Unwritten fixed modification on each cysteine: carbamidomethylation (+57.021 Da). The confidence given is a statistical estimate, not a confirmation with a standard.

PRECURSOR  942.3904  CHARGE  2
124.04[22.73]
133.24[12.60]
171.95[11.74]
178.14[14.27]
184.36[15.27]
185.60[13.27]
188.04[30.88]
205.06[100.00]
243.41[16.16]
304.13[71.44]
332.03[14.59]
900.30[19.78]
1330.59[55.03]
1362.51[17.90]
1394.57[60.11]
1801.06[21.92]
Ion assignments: 1394.57 y11 | 205.06 b2 | 304.13 b3
Peptide call: GM[+15.9949]VADPEECDM[+15.9949]EELVK, 60% or another sequence or form, 40%

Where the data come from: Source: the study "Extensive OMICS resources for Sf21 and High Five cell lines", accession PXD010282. The study covers Spodoptera frugiperda and Trichoplusia ni. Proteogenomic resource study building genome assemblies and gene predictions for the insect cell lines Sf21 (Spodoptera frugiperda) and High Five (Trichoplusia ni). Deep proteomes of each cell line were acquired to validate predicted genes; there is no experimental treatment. Sample details: strain: High Five; material: cells; extract: tryptic peptides, high pH reversed-phase prefractionated; method: MaxQuant Andromeda peak list, HCD FTMS. The peptides come from proteins digested with trypsin. Fragments with a clear isotope pattern were recalculated as singly charged ions.